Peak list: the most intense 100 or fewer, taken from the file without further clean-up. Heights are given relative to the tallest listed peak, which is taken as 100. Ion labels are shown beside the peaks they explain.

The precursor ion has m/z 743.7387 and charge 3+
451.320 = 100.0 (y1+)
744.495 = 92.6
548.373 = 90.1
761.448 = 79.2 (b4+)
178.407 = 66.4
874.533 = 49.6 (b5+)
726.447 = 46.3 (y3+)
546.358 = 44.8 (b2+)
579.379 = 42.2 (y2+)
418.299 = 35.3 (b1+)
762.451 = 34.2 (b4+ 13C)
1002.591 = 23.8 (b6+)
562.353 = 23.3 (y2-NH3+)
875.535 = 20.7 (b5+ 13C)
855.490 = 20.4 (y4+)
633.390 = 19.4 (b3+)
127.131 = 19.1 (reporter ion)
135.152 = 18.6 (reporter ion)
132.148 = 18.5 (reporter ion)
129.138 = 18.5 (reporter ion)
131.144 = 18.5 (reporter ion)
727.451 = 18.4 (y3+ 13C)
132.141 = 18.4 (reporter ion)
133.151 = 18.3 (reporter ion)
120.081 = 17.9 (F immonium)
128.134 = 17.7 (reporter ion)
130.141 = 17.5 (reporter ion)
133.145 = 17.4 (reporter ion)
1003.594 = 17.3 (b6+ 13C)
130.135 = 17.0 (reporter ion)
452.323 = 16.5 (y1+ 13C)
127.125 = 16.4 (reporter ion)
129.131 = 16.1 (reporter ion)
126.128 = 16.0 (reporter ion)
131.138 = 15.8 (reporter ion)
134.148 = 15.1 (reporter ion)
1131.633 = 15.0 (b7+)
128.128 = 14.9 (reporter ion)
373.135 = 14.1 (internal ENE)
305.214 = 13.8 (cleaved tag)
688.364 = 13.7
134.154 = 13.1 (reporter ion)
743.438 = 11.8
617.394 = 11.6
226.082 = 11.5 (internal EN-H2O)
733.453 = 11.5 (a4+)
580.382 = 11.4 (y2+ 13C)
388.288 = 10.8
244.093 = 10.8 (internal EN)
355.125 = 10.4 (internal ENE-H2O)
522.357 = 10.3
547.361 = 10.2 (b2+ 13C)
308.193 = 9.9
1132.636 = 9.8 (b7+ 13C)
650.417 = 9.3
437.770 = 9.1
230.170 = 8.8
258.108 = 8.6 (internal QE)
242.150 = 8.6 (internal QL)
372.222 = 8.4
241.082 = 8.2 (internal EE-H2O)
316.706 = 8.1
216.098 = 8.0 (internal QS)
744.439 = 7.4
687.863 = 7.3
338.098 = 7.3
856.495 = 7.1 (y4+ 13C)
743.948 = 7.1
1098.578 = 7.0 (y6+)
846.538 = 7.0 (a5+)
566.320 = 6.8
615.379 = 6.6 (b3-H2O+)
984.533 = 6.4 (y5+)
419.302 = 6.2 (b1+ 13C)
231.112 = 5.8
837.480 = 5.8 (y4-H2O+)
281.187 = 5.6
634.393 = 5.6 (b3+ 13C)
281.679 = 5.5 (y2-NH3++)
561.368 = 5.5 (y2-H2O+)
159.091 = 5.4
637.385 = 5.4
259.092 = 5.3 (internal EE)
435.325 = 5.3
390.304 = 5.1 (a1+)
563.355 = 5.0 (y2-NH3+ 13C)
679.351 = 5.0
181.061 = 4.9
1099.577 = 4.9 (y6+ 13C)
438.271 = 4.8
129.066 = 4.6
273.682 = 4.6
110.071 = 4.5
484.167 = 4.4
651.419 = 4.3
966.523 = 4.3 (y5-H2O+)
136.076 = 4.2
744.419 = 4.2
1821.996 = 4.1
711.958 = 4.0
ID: (+304.21)-LQSQLQENEEFQK(+304.21)
Posterior probability: 99%
Chemical formula: C85[13C]14H159N21[15N]4O32
Calculated mass: 2228.1934 Da
Observed mass: 2228.194 Da

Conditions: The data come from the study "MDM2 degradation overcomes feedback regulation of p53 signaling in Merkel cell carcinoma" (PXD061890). Sample from Homo sapiens. Cells lysed in 8 M urea/EPPS, reduced (TCEP), alkylated (iodoacetamide), methanol-chloroform precipitated, trypsin digested, TMT labelled and fractionated; analysed on Orbitrap Fusion Lumos. The digesting enzyme was trypsin. Run on Orbitrap Fusion Lumos, fragmented with HCD.